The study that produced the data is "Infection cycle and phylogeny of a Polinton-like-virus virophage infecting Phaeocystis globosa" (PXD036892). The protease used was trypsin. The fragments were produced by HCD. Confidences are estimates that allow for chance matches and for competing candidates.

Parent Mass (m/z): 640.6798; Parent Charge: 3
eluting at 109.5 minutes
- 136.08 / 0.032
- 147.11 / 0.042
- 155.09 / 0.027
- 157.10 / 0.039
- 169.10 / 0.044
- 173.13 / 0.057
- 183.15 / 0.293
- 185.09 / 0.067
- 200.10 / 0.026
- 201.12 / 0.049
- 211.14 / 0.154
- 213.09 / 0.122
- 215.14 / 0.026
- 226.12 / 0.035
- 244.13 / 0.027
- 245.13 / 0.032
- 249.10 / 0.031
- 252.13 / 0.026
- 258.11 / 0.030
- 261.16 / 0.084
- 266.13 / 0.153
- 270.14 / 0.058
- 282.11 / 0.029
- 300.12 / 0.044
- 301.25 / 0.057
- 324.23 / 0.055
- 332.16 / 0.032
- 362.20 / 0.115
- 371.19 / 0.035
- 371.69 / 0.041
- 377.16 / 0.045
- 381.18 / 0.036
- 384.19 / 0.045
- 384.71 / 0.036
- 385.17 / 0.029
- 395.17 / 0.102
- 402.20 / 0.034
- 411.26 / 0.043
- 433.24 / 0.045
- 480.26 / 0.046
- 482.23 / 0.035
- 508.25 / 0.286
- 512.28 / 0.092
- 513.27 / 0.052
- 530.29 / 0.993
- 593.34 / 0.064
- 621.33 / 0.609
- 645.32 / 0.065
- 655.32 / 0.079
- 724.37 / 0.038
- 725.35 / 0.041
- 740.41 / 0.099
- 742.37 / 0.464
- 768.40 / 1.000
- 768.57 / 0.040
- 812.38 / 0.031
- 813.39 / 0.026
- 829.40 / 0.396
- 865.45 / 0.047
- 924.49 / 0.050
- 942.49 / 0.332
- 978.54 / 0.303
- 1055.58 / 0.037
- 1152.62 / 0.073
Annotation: 768.40 is b6+; 530.29 is y5+; 621.33 is b5+; 742.37 is y7+; 829.40 is y8+; 942.49 is y9+; 978.54 is b8+; 183.15 is int(PI-CO); 508.25 is b4+; 211.14 is int(PI); 266.13 is b2+; 213.09 is int(PD); 362.20 is y3+; 395.17 is b3+; 740.41 is a6+; 512.28 is y5-H2O+; 261.16 is y2+; 1152.62 is y11+; 185.09 is int(SP); 645.32 is y6+; 593.34 is a5+; 270.14 is int(PAT); 173.13 is int(LS-CO); 324.23 is int(PIL); 924.49 is y9-H2O+; 201.12 is int(LS); 865.45 is b7+; 480.26 is a4+; 384.19 is int(PATN); 377.16 is b3-H2O+; 433.24 is y4+; 169.10 is int(PA); 300.12 is int(SPD); 411.26 is int(PILS); 147.11 is y1+; 371.69 is y7++; 725.35 is y7-NH3+; 157.10 is int(SP-CO); 724.37 is y7-H2O+; 1055.58 is y10+; 381.18 is int(PDPA); 384.71 is b6++; 371.19 is int(QEI); 245.13 is int(FP); 812.38 is y8-NH3+; 249.10 is b2-NH3+; 258.11 is int(QE); 282.11 is int(SPD-H2O); 385.17 is int(DPAT); 244.13 is y2-NH3+; 252.13 is int(PAT-H2O)
Candidates:
- HQEIIFPILSPDPATNK [99%]
Order not fixed by the main ion series: H1-Q2